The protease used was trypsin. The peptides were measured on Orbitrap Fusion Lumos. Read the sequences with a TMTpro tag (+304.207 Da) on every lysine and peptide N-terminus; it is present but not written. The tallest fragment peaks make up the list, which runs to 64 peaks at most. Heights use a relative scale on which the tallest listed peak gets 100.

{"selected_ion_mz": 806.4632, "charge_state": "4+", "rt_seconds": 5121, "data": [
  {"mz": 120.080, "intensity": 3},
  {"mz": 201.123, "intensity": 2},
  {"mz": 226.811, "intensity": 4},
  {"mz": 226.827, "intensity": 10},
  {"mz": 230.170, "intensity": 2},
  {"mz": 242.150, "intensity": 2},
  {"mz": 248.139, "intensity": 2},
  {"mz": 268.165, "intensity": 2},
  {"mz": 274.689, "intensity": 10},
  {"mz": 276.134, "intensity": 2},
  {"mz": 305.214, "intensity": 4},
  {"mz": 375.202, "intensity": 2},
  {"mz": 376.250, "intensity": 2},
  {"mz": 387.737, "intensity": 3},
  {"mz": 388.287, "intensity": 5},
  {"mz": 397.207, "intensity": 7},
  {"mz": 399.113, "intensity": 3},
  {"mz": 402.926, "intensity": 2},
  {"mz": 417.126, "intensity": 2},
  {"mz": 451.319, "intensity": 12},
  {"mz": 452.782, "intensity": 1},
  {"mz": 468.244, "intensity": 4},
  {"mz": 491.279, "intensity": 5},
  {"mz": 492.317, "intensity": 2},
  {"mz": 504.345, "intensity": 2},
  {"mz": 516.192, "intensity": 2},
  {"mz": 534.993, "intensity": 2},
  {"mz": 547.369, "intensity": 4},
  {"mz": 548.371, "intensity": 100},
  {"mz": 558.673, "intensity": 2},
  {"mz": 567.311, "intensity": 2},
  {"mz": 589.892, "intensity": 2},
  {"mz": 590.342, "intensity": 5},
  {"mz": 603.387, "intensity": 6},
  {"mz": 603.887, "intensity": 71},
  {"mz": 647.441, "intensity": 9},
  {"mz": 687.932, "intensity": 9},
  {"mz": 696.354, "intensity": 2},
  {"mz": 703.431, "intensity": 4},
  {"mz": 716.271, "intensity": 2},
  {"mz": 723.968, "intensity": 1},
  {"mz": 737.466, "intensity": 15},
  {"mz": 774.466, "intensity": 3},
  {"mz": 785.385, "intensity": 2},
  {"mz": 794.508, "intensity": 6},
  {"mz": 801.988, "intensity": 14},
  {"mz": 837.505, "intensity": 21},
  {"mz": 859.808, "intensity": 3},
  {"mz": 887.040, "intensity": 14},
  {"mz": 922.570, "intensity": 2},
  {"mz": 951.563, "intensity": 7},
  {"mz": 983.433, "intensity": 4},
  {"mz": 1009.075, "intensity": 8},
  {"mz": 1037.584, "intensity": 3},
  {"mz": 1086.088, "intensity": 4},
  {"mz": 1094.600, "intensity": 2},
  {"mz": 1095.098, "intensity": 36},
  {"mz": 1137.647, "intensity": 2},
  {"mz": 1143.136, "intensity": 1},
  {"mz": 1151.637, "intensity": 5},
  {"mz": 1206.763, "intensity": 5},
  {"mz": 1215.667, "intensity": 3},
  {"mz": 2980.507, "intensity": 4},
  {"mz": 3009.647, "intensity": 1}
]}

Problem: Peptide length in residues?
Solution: The peptide has 22 residues.

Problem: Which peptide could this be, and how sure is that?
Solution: ADVLAKPAVEAVENGDIQFVPK 0.90

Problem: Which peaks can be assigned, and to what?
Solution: 120.080 immonium F; 242.150 IQ internal; 248.139 QF-CO internal; 268.165 PAV internal; 274.689 y2(2+); 276.134 QF internal; 305.214 tag ion; 375.202 QFV internal; 376.250 b1; 397.207 PAVE internal; 451.319 y1; 468.244 PAVEA internal; 491.279 b2; 504.345 AK internal; 548.371 y2; 567.311 PAVEAV internal; 590.342 b3; 603.887 b6(2+); 647.441 y3; 687.932 b8(2+); 703.431 b4; 737.466 b9(2+); 774.466 b5; 794.508 y4; 801.988 b10(2+); 837.505 b11(2+); 887.040 b12(2+); 922.570 y5; 951.563 b13(2+); 1086.088 b16-NH3(2+); 1094.600 b16(2+); 1206.763 b6

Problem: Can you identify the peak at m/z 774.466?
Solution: Ion: b5. m/z: 774.466. Corresponds to the first 5 residues (ADVLA), charge 1+.

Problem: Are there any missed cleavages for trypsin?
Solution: Zero missed sites.

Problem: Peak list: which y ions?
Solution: y1, y2, y3, y4 and y5.

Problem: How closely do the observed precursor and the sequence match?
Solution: Calc. m/z 806.4693, error -7.6 ppm.